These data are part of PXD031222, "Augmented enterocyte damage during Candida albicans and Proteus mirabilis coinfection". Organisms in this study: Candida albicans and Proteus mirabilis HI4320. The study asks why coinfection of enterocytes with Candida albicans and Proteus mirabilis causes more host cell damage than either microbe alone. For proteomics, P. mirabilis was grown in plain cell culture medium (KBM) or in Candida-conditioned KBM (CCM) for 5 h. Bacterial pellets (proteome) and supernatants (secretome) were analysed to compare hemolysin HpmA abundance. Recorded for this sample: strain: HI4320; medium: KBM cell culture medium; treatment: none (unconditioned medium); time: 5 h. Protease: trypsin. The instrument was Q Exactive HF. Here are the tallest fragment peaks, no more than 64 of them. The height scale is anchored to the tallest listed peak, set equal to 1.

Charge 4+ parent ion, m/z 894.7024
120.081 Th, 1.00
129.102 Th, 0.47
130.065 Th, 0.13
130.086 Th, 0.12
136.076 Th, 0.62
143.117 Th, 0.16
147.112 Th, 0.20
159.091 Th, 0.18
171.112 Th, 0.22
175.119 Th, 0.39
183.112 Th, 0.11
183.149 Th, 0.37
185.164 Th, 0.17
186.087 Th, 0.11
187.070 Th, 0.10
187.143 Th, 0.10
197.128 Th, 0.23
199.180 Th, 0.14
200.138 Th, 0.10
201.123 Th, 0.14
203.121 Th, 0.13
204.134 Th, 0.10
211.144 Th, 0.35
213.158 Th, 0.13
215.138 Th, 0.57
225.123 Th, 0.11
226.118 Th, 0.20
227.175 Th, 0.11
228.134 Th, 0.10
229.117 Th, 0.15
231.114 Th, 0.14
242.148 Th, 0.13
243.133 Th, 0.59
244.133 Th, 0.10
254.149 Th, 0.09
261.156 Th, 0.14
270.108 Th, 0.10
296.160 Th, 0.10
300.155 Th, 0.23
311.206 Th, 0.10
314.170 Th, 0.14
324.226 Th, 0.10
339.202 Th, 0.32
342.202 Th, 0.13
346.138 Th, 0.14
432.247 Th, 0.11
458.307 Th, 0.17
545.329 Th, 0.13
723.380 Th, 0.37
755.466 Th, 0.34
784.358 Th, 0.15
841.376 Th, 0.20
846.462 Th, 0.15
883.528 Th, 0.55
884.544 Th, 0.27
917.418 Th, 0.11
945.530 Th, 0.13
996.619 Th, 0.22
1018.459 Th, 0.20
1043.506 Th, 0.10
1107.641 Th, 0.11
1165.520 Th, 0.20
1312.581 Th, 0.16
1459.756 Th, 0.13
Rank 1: LEVATGETIEFDTVMMVADGDNIQIGAPILEGVK, 90%
Chemical formula: C156H255N37O54S2
Monoisotopic mass: 3574.7787 Da
Share of listed intensity explained: 44%
Bond coverage: 9 of 33
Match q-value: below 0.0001
Source protein: Large ribosomal subunit protein bL21 (rplU, B4F2A6)
Organism: Proteus mirabilis
Neutral mass: 3574.780 Da
Assigned peaks: {"147.112": "y1", "432.247": "y4", "545.329": "y5", "755.466": "y7", "883.528": "y9", "996.619": "y10", "243.133": "b2", "342.202": "b3", "1043.506": "b10", "129.102": "y1-18", "130.086": "y1-17", "1107.641": "y11-17", "846.462": "y17-18^2+", "225.123": "b2-18", "215.138": "a2", "226.118": "internal GAP", "242.148": "internal IGA", "300.155": "internal EVA", "324.226": "internal PIL", "339.202": "internal IGAP", "120.081": "imm. F"}